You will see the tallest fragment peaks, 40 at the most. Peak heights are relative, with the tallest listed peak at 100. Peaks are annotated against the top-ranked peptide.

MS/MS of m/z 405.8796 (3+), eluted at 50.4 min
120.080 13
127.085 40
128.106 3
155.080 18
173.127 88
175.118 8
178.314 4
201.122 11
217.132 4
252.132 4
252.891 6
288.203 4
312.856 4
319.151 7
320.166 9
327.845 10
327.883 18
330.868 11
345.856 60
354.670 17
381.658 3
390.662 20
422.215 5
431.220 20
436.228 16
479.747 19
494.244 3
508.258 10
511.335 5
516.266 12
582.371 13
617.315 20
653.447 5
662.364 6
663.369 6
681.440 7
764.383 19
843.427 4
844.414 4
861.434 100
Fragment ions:
* 861.434 = y7
* 173.127 = a2
* 127.085 = int. GP-CO
* 617.315 = y5
* 431.220 = y7^2+
* 764.383 = y6
* 479.747 = y8^2+
* 155.080 = int. GP
* 120.080 = imm F
* 516.266 = y4
* 201.122 = b2
* 508.258 = y9^2+
* 320.166 = y8^3+
* 175.118 = y1
* 422.215 = y7-H2O^2+
* 843.427 = y7-H2O
* 252.132 = int. GPP
* 844.414 = y7-NH3
Leading candidate: SLGPPFTGHFR
Probability correct: 99%
Close rivals: none found
PTMs: none
Molecular formula: C57H82N16O14
Theoretical neutral mass: 1214.6196 Da
Mass error: -2.2 ppm
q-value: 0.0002
Measured neutral mass: 1214.617 Da
Residues the ladder does not order: S1-L2, G8-F10

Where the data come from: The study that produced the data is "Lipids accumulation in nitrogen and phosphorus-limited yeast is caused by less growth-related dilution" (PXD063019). The study's record names Yarrowia lipolytica and Rhodotorula toruloides. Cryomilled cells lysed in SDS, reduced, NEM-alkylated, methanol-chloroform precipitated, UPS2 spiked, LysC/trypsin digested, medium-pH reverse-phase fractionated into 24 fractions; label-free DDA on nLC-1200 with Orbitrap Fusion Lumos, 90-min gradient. Sample conditions: strain: IFO0880; material: cells; method: label-free data-dependent acquisition, Orbitrap Fusion Lumos. Cleaved with trypsin. How were the ions fragmented? By HCD.